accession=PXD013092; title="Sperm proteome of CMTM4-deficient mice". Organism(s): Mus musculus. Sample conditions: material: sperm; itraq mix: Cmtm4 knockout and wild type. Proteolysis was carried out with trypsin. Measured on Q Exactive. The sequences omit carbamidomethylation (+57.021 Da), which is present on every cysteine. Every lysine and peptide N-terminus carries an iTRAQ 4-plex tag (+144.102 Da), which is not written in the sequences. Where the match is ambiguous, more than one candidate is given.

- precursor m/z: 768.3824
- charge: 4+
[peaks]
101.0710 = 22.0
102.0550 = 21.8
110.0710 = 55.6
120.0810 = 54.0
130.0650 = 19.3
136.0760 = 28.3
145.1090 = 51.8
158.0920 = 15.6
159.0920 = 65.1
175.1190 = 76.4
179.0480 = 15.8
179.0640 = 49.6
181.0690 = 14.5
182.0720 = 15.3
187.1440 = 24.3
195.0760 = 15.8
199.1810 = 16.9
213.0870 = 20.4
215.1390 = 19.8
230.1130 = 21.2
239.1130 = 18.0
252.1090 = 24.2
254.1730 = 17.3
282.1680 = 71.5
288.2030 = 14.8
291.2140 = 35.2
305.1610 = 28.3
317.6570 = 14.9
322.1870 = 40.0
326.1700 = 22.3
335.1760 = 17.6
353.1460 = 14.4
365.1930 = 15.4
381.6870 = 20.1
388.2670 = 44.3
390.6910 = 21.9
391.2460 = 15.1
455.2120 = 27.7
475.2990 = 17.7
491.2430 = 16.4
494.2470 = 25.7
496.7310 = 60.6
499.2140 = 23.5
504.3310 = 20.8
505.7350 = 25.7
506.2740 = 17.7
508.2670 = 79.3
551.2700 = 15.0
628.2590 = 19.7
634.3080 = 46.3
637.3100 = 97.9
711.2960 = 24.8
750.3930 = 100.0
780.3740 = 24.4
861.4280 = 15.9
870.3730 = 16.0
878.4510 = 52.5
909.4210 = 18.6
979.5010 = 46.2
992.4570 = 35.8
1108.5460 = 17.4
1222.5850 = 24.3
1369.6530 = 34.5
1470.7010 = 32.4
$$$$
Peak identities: 101.0710 -> immonium Q, 102.0550 -> immonium E, 110.0710 -> immonium H, 120.0810 -> immonium F, 145.1090 -> whole tag, 158.0920 -> y1-NH3, 159.0920 -> immonium W, 175.1190 -> y1, 187.1440 -> int. TI-CO, 213.0870 -> int. PN(+0.98), 215.1390 -> int. TI, 230.1130 -> int. TQ, 239.1130 -> b3-NH3++, 252.1090 -> int. NH, 254.1730 -> a1, 282.1680 -> b1, 305.1610 -> y2-NH3, 317.6570 -> b5-H2O++, 322.1870 -> y2, 365.1930 -> int. LNH, 381.6870 -> b6-H2O++, 390.6910 -> b6++, 455.2120 -> b7++, 491.2430 -> y3-NH3, 494.2470 -> b3, 496.7310 -> b8-H2O++, 499.2140 -> int. PN(+0.98)GTQ, 505.7350 -> b8++, 508.2670 -> y3, 551.2700 -> b4, 628.2590 -> int. PN(+0.98)GTQE, 634.3080 -> b5-H2O, 637.3100 -> y4, 750.3930 -> y5, 780.3740 -> b6, 861.4280 -> y6-NH3, 878.4510 -> y6, 909.4210 -> b7, 979.5010 -> y7, 992.4570 -> b8-H2O, 1108.5460 -> y8, 1222.5850 -> y9, 1369.6530 -> y10, 1470.7010 -> y11
Rank 1: HPN(+0.98)GTQETILLNHTFNETQIEWFR
P(correct): 0.98
Modified residues: deamidation on N3
Precursor error: -2.0 ppm
Matched intensity: 78%
Cleavages seen: 17 of 23
From protein: Aconitate hydratase, mitochondrial (Aco2, Q99KI0)
Protein positions: 744-767
Species: Mus musculus
Observed mass: 3069.500 Da
Residues the ladder does not order: P2-N3, T5-Q6, I9-H13